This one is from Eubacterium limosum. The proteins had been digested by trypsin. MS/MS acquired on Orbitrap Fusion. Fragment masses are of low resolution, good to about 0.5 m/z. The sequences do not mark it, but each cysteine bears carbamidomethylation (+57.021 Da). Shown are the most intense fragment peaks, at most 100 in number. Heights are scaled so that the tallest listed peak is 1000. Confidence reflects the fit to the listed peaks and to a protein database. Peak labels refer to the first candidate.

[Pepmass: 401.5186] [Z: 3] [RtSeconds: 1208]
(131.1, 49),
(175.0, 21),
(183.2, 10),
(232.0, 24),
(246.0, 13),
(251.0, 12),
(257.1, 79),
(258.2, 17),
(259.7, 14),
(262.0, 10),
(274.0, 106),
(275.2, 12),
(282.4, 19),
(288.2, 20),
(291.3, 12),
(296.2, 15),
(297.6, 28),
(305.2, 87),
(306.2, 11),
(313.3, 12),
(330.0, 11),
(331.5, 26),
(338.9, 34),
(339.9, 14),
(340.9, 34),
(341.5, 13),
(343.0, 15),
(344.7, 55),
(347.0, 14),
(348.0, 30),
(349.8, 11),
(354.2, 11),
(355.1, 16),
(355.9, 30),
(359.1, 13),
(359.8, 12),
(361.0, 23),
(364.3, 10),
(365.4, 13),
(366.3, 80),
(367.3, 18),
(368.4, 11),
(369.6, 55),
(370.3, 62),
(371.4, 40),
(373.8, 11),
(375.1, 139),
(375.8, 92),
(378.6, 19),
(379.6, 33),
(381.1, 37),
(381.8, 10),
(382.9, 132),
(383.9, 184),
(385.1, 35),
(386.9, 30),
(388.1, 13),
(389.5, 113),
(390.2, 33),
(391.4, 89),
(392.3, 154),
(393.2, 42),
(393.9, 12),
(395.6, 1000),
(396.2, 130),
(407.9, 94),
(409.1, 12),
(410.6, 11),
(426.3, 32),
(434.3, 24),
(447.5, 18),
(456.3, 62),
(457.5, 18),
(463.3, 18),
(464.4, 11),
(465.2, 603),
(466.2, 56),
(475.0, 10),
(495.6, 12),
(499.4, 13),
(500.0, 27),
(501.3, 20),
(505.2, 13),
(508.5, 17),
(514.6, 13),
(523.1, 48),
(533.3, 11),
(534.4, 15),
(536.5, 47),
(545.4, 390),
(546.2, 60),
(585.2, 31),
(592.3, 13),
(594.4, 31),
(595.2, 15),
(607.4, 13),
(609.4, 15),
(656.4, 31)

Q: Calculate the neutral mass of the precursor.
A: The calculation (m/z − 1.00728) × 3 returns 1201.534 Da.

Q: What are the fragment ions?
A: 175.0 is y1 | 274.0 is b2 or b5++ | 288.2 is y2 | 395.6 is p-H2O+++ | 407.9 is y7++ | 465.2 is y8++ | 545.4 is y9++ | 585.2 is y4 | 656.4 is y5

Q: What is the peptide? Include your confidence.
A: LCDGTACHIR (very strong)